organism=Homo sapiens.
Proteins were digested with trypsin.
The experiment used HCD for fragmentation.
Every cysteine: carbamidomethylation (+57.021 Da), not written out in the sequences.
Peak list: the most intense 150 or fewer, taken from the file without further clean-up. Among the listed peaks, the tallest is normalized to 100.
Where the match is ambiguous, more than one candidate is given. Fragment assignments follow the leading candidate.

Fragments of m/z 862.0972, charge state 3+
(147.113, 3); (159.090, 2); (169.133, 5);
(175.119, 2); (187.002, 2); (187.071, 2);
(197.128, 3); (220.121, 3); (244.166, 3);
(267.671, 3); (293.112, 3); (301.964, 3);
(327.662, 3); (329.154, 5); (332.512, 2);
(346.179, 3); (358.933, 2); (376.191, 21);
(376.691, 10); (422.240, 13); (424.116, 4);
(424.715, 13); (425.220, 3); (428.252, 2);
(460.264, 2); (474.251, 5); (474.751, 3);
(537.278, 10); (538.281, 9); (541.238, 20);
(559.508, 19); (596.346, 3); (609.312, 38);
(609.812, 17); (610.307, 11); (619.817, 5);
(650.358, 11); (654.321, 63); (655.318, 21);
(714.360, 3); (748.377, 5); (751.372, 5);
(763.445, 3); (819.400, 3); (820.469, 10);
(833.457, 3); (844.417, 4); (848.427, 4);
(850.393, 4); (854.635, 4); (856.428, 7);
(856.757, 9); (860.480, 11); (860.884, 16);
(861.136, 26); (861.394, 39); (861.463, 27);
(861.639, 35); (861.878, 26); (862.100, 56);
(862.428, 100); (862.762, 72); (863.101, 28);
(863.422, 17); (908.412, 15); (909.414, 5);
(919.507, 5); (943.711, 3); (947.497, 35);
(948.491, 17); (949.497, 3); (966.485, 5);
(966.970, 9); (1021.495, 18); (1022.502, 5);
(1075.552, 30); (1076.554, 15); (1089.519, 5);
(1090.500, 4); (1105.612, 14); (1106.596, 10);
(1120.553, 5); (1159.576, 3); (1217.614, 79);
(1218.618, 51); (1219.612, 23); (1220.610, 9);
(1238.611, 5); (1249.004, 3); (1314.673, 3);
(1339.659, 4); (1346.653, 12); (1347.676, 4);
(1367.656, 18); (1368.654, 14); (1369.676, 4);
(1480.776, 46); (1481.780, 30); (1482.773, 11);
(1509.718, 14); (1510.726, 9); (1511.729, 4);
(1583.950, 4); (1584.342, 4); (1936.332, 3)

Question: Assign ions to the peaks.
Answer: y1 at 147.113, y6 at 748.377, y7 at 908.412, y8 at 1021.495, y9 at 1120.553, y10 at 1217.614, y10 2+ at 609.312, y11 at 1346.653, y12 at 1509.718, y13 2+ at 819.400, b2 at 329.154, b4 at 541.238, b5 at 654.321, b5 2+ at 327.662, b6 at 751.372, b6 2+ at 376.191, b7 at 848.427, b7 2+ at 424.715, b8 at 947.497, b8 2+ at 474.251, b9 at 1075.552, b10 at 1238.611, b10 2+ at 619.817, b11 at 1367.656, a11 at 1339.659, parent-NH3 3+ at 856.428, internal PV-CO at 169.133, internal PV at 197.128, internal YE at 293.112, internal PPVQ at 422.240, b6 2+ isotope at 376.691, b7 2+ isotope at 425.220, b8 2+ isotope at 474.751, y10 2+ isotope at 609.812, b5 isotope at 655.318, parent-NH3 3+ isotope at 856.757, y7 isotope at 909.414, y8 isotope at 1022.502, b9 isotope at 1076.554, y10 isotope at 1218.618, y10 2nd isotope at 1219.612, y10 3rd isotope at 1220.610, b11 isotope at 1368.654, y12 isotope at 1510.726, y12 2nd isotope at 1511.729

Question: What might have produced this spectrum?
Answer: [+43.0058]-ERPDLPPVQYEPVLCSRPTCK
ID confidence: 0.99
Close rivals: none found

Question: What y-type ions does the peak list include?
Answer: y1, y6, y7, y8, y9, y10, y11, y12 and y13.

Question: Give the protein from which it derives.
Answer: Protein transport protein Sec23B (SEC23B, Q15437), residues 47 to 67.

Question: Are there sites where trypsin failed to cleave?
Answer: There are none.